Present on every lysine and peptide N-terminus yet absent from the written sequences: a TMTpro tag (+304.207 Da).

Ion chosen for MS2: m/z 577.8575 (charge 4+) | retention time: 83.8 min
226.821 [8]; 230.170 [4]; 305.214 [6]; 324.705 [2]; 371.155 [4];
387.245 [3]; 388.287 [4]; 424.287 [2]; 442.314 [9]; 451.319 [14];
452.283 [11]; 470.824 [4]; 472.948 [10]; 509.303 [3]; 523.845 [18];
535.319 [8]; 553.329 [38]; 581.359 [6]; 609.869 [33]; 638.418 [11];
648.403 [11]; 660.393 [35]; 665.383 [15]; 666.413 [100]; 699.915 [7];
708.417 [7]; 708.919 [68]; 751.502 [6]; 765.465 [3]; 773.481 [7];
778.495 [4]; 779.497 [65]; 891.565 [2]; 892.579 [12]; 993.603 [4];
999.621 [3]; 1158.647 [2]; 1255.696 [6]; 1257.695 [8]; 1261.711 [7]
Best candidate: FTLILPTGDYKK 99%
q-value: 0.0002; Observed mass: 2307.401 Da
Peak labels: cleaved tag 305.214 | int. PTGD 371.155 | a1 424.287 | y2++ 442.314 | y1 451.319 | b1 452.283 | y7+++ 472.948 | y3++ 523.845 | b2-H2O 535.319 | b2 553.329 | y4++ 581.359 | y5++ 609.869 | a3 638.418 | b3-H2O 648.403 | y6++ 660.393 | b3 666.413 | y7-H2O++ 699.915 | y7++ 708.919 | a4 751.502 | y8++ 765.465 | b4 779.497 | b5 892.579

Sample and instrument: Sample species: Bdellovibrio bacteriovorus HD100. The sample was digested using trypsin. Instrument = Orbitrap Fusion Lumos.